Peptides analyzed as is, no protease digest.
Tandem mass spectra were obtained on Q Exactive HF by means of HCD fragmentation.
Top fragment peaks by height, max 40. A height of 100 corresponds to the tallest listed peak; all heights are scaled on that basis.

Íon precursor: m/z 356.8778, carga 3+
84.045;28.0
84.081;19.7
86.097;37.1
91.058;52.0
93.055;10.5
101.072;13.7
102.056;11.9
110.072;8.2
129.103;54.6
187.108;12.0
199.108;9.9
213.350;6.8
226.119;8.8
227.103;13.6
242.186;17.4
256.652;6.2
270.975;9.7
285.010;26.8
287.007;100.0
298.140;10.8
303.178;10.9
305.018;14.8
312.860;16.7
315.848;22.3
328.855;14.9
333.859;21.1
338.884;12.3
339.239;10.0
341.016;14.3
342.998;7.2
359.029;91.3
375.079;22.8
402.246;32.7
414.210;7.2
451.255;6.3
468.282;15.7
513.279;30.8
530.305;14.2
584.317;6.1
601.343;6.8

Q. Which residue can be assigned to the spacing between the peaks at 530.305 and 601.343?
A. A difference of 71.038 is observed; it matches alanine (A), residue mass 71.037.

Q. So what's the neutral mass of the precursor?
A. Using (m/z − 1.00728) × 3, the mass is 1067.612 Da.

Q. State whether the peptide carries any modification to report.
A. No, none to report.

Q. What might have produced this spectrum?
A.
1. KLPEAQQRV - very high

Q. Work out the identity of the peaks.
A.
- 86.097: immonium L/I
- 402.246: y3
- 513.279: y4-NH3
- 84.045: immonium E-H2O
- 84.081: immonium K-NH3
- 242.186: b2
- 468.282: b4
- 530.305: y4
- 101.072: immonium Q
- 102.056: immonium E
- 298.140: PEA internal
- 339.239: b3
- 601.343: y5
- 451.255: b4-NH3
- 584.317: y5-NH3